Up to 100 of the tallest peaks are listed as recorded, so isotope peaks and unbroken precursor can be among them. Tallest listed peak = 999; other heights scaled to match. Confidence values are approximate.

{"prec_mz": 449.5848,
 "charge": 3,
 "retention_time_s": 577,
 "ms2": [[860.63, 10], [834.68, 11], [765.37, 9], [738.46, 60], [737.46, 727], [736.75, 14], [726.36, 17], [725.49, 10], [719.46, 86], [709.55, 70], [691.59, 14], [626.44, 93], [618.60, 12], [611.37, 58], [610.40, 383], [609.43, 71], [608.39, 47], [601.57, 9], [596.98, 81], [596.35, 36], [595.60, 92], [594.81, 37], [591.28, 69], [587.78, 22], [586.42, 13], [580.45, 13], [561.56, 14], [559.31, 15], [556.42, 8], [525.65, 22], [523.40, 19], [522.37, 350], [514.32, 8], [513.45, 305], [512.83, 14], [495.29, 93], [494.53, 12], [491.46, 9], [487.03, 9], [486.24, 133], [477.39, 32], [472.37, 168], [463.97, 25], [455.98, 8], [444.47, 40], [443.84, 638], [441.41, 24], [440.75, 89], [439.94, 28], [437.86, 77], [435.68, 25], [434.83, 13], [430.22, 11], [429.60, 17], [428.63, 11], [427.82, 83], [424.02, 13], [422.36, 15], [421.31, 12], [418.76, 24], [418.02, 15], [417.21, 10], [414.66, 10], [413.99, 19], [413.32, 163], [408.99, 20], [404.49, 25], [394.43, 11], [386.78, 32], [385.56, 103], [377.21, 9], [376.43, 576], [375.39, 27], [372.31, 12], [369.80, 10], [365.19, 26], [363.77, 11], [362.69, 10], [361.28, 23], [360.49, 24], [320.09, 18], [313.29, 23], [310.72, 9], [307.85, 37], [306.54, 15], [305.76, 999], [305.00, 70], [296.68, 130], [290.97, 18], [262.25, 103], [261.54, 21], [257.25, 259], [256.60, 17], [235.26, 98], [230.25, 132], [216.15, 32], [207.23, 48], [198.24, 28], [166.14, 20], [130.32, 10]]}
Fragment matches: 376.43 y1, 513.45 y2, 257.25 y2²⁺, 610.40 y3, 305.76 y3²⁺, 413.32 y5²⁺, 522.37 b2, 609.43 b3, 737.46 b4, 486.24 b6²⁺, 719.46 b4-H2O, 443.84 prec-H2O³⁺, 514.32 y2 iso1, 523.40 b2 iso1, 611.37 y3 iso1
Potential peptides: {"(tmt)-YESQPHK(tmt)": "almost certain, 99%"}
Calculated monoisotopic mass: 1345.7396 Da
Measured neutral mass: 1345.733 Da
Stretches of unproven order: Y1-E2

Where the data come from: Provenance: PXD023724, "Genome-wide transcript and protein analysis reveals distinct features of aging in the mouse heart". Source species: Mus musculus. Sample conditions: strain: Diversity Outbred; material: heart; mixed in run: 10 mice of ages 6, 12 and 18 months, both sexes. The enzyme used for digestion was trypsin. Measured on Orbitrap Fusion (CID). Fragment masses are of low resolution, good to about 0.5 m/z.